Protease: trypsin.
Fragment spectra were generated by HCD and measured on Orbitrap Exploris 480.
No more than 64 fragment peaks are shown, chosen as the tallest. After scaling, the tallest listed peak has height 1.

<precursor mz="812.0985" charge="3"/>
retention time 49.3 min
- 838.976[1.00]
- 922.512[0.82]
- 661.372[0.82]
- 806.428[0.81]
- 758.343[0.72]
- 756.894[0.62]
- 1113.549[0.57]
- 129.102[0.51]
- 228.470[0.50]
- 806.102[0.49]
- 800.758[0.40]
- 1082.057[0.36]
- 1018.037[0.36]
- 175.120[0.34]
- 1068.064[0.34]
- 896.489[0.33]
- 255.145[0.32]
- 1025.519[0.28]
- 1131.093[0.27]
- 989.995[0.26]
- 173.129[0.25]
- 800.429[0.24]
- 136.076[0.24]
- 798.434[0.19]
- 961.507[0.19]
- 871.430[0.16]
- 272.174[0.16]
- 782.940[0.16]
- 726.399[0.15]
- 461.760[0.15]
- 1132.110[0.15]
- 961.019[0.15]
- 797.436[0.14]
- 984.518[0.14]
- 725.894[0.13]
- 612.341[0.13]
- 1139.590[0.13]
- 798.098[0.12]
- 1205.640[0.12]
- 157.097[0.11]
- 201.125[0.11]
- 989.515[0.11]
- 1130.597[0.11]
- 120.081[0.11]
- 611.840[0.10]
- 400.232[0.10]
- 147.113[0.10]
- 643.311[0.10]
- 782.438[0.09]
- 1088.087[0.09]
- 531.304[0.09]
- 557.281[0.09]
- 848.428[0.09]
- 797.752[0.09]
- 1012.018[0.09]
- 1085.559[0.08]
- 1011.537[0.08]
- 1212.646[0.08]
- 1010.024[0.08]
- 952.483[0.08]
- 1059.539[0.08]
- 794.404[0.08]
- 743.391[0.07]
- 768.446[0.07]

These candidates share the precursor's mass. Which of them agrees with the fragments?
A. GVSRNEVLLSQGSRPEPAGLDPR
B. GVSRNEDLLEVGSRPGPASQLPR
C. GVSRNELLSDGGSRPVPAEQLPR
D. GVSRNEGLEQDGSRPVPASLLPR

Answer: B

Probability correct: 99%
Peak identities:
* 129.102 = a2
* 157.097 = b2
* 175.120 = y1
* 255.145 = y2-NH3
* 272.174 = y2
* 400.232 = b4
* 461.760 = y9^2+
* 531.304 = y10-NH3^2+
* 557.281 = b10^2+
* 611.840 = y12^2+
* 612.341 = y12^2+ M+1
* 643.311 = b6
* 661.372 = y13^2+
* 725.894 = y14^2+
* 726.399 = y14^2+ M+1
* 756.894 = b14^2+
* 758.343 = b7
* 768.446 = y7
* 782.438 = y15^2+
* 782.940 = y15^2+ M+1
* 806.102 = parent-H2O^3+
* 806.428 = parent-NH3^3+
* 838.976 = y16^2+
* 871.430 = b8
* 896.489 = y17^2+
* 922.512 = y9
* 952.483 = b19-H2O^2+
* 961.019 = y18^2+
* 961.507 = b19^2+
* 984.518 = b9
* 1018.037 = y19^2+
* 1025.519 = b20^2+
* 1082.057 = b21^2+
* 1085.559 = a10
* 1113.549 = b10
* 1130.597 = b22^2+
* 1131.093 = y21-NH3^2+
* 1139.590 = y21^2+
* 1205.640 = y12-NH3
* 1212.646 = b11